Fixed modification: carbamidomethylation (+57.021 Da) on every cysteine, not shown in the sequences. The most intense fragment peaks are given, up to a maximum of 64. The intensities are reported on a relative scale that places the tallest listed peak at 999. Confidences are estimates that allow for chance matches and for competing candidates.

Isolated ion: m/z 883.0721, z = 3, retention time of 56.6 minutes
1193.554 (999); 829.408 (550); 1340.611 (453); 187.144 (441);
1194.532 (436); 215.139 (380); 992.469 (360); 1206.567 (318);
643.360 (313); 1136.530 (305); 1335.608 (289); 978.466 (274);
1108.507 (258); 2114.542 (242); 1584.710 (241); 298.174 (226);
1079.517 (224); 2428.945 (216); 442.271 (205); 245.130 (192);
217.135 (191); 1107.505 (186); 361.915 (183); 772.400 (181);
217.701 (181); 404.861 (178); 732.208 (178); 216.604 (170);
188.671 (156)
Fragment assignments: 217.135 = int PF-CO | 245.130 = int PF | 442.271 = y4 | 643.360 = y6 | 772.400 = y7 | 829.408 = y8 | 992.469 = y9 | 1079.517 = y10 | 1108.507 = y23-NH3 2+ | 1136.530 = y11 | 1193.554 = y12 | 1340.611 = y13
Best candidate: SANAAAASSSTGSPFFGGSYGENSGPIR (90%)
Elemental formula: C112H167N33O42 | Monoisotopic mass: 2646.1946 Da | Mass error: -0.1 ppm | Matched intensity: 50% | Cleavages seen: 9 of 27 | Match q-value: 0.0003 | Protein match: cAMP-dependent protein kinase regulatory subunit (ASPBRDRAFT_43348, A0A1L9UJU7) | Location: 46-73 | Protein's organism: Aspergillus brasiliensis | Precursor neutral mass: 2646.194 Da | Order taken from the database: S1-F15, N23-S24, G25-R28

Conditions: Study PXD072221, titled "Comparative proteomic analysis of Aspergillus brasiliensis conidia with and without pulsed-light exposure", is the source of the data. Taxonomy: Aspergillus brasiliensis CBS 101740. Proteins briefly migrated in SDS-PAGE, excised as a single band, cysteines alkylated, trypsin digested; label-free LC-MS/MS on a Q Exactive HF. Sample details: strain: CBS 101740; material: conidia; treatment: pulsed light; dose: 1.24 J/cm2. Protease for the digest: trypsin. Instrument used: Q Exactive HF.